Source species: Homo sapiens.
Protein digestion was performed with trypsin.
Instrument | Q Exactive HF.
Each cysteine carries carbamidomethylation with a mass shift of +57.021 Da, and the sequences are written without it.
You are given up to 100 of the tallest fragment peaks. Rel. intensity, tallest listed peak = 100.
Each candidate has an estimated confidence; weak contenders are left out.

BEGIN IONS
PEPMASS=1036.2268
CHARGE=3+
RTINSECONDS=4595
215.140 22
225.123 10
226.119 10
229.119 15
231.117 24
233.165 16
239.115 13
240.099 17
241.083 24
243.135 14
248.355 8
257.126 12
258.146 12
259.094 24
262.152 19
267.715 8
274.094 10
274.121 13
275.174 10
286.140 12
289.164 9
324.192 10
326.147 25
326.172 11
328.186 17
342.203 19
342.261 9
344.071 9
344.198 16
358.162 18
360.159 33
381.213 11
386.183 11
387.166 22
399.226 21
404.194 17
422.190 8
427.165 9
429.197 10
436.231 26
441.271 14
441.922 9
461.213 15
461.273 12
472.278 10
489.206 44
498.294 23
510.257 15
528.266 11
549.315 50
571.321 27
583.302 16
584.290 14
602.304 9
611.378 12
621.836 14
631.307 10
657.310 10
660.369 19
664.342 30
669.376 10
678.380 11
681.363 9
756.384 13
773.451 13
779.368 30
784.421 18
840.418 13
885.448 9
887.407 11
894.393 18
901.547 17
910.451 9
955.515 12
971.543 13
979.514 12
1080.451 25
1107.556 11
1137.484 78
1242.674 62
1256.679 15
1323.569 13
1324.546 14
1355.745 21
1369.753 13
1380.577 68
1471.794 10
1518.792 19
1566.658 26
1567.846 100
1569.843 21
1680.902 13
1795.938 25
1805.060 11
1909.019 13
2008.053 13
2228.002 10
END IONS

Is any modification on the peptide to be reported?
None to report.

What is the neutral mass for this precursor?
3105.659 Da [(m/z − 1.00728) × 3].

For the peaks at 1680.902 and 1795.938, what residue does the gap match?
A difference of 115.036 is observed; it matches aspartate (D), residue mass 115.027.

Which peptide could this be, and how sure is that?
MVEEIGVELVVLDLPDLPEDKLAQSVQK
Assignment confidence: 0.99

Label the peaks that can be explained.
275.17 -> y(2), 461.27 -> y(4), 660.37 -> y(6), 773.45 -> y(7), 901.55 -> y(8), 1242.67 -> y(11), 621.84 -> y(11)²⁺, 1355.75 -> y(12), 678.38 -> y(12)²⁺, 1567.85 -> y(14), 784.42 -> y(14)²⁺, 1680.90 -> y(15), 1795.94 -> y(16), 1909.02 -> y(17), 231.12 -> b(2), 360.16 -> b(3), 489.21 -> b(4), 887.41 -> b(8), 258.15 -> y(2)-NH3, 571.32 -> y(5)-H2O, 669.38 -> y(12)-H2O²⁺, 1471.79 -> b(27)-H2O²⁺, 286.14 -> internal GVE, 324.19 -> internal VEL-H2O, 326.17 -> internal DLP, 328.19 -> internal VLD, 342.20 -> internal VEL, 358.16 -> internal VEE, 399.23 -> internal EIGV, 429.20 -> internal EEIG, 441.27 -> internal VELV